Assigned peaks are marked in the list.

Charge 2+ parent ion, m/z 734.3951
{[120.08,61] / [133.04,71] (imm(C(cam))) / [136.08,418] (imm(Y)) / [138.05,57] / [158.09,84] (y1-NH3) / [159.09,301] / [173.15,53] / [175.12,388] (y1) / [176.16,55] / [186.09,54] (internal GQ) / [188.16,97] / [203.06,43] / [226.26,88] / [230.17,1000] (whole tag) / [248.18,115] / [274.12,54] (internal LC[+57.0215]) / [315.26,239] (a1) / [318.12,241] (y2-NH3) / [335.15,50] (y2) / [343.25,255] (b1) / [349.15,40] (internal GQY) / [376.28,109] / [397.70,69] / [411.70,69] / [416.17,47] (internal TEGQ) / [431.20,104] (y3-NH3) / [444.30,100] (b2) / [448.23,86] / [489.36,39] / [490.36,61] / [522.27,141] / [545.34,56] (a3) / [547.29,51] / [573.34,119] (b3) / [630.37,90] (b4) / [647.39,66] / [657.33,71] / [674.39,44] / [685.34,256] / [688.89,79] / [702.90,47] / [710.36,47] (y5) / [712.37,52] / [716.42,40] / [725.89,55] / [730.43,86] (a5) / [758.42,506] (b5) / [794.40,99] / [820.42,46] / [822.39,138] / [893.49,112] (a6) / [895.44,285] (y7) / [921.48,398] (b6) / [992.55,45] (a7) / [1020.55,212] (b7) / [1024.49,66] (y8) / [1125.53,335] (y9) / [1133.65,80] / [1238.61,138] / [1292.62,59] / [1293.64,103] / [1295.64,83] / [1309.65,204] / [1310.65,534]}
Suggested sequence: [+229.1629]-LTEGQYVLC[+57.0215]R (confidence 99%)
Modifications: a TMT 6/10/11-plex tag on the N-terminus and carbamidomethylation on C9 | Chemical formula: C61[13C]4H107N16[15N]O19S | Matched intensity: 60% | Backbone bonds with an ion: 9 of 9 | From protein: PHD finger protein 19 (PHF19, Q5T6S3) | Precursor neutral mass: 1466.776 Da

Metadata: Sample organism: Homo sapiens. Recorded for this sample: strain: SaOS-2; material: osteosarcoma cells; tmt mix: MST4 overexpression and empty vector control, three replicates each. Protein digestion was performed with trypsin. Acquisition: HCD on Orbitrap Fusion.